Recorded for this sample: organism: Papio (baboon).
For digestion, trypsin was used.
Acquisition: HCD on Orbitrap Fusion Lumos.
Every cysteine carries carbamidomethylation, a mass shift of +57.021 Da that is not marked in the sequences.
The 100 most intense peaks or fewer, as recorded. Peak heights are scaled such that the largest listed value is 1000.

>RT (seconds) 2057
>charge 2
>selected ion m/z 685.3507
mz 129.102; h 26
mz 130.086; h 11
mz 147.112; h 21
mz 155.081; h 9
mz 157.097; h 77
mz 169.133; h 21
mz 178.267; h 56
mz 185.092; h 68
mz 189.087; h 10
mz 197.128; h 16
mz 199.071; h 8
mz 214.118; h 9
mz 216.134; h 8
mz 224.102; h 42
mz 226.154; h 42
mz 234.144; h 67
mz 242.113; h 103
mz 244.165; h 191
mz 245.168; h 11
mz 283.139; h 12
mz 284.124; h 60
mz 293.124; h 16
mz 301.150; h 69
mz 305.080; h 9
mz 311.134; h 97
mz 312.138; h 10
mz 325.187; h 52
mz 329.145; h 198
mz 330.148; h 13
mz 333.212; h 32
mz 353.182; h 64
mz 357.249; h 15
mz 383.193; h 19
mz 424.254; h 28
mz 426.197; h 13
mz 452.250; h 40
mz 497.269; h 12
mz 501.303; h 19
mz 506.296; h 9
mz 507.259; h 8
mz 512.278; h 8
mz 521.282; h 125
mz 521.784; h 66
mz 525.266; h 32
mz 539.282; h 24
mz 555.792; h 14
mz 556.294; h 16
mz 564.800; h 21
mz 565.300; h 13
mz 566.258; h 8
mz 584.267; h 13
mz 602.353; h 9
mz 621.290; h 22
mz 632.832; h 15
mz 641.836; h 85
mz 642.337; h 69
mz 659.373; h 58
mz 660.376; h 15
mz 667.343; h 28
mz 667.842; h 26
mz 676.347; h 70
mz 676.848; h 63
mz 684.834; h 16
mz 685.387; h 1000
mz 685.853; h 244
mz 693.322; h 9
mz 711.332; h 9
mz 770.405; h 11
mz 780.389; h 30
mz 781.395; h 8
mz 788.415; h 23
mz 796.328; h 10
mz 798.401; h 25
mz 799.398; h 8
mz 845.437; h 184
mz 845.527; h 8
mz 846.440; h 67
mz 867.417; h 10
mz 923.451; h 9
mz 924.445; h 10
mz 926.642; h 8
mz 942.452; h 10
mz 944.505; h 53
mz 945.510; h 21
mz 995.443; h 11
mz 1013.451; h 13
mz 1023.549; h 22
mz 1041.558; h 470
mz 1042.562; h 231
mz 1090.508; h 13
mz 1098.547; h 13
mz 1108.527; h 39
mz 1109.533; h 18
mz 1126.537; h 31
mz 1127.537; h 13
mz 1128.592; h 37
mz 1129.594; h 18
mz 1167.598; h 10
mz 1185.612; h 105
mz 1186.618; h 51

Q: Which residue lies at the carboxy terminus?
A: Lysine, symbol K.

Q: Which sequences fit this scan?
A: SPGSPVGEGTGSLPK
Estimated confidence: very high
Close rivals: none

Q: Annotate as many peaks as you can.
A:
* 129.102 = y1-H2O
* 130.086 = y1-NH3
* 147.112 = y1
* 155.081 = internal PG
* 157.097 = a2
* 169.133 = internal PV-CO
* 185.092 = b2
* 197.128 = internal PV
* 214.118 = a3
* 224.102 = b3-H2O
* 226.154 = y2-H2O
* 242.113 = b3
* 244.165 = y2
* 245.168 = y2 isotope
* 301.150 = a4
* 311.134 = b4-H2O
* 312.138 = b4-H2O isotope
* 329.145 = b4
* 330.148 = b4 isotope
* 357.249 = y3
* 383.193 = internal PVGE
* 426.197 = b5
* 497.269 = a6
* 501.303 = y5
* 507.259 = b6-H2O
* 512.278 = y11-H2O 2+
* 521.282 = y11 2+
* 521.784 = y11 2+ isotope
* 525.266 = b6
* 555.792 = y12-H2O 2+
* 556.294 = y12-H2O 2+ isotope
* 564.800 = y12 2+
* 565.300 = y12 2+ isotope
* 602.353 = y6
* 632.832 = y14-H2O 2+
* 641.836 = y14 2+
* 642.337 = y14 2+ isotope
* 659.373 = y7
* 660.376 = y7 isotope
* 676.347 = precursor-H2O 2+
* 676.848 = precursor-H2O 2+ isotope
* 693.322 = b8-H2O
* 711.332 = b8
* 770.405 = y8-H2O
* 788.415 = y8
* 845.437 = y9
* 846.440 = y9 isotope
* 944.505 = y10
* 945.510 = y10 isotope
* 995.443 = b12-H2O
* 1013.451 = b12
* 1023.549 = y11-H2O
* 1041.558 = y11
* 1042.562 = y11 isotope
* 1098.547 = a13
* 1108.527 = b13-H2O
* 1109.533 = b13-H2O isotope
* 1126.537 = b13
* 1127.537 = b13 isotope
* 1128.592 = y12
* 1129.594 = y12 isotope
* 1167.598 = y13-H2O
* 1185.612 = y13
* 1186.618 = y13 isotope

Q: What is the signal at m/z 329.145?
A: m/z 329.145 is due to b4, that is, the first 4 residues (SPGS), charge 1+.

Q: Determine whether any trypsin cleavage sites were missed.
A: No, none.